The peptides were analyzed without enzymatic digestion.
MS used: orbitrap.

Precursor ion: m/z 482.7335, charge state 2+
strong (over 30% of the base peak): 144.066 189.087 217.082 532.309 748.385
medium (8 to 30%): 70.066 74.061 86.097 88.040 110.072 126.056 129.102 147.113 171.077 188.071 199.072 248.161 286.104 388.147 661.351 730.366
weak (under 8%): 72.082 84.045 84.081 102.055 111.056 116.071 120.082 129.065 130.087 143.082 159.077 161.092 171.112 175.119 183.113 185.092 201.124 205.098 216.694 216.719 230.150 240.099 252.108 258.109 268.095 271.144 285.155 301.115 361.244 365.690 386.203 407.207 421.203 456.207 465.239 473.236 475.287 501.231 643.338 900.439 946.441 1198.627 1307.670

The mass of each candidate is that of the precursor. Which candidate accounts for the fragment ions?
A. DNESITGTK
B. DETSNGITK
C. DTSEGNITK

Option: C; peptide: DTSEGNITK.

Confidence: confident
What each peak is:
y1	147.113
y2	248.161
y3	361.244
y4	475.287
y5	532.309
y6	661.351
y7	748.385
b2	217.082
y1-H2O	129.102
y1-NH3	130.087
y2-H2O	230.150
y6-H2O	643.338
y7-H2O	730.366
y7-H2O++	365.690
b2-H2O	199.072
b3-H2O	286.104
a1	88.040
a2	189.087
int(GNI)	285.155
int(EGN)	301.115
int(GNIT)	386.203
int(SEGN)	388.147
T immonium	74.061
E-H2O immonium	84.045
K-NH3 immonium	84.081
L/I immonium	86.097
E immonium	102.055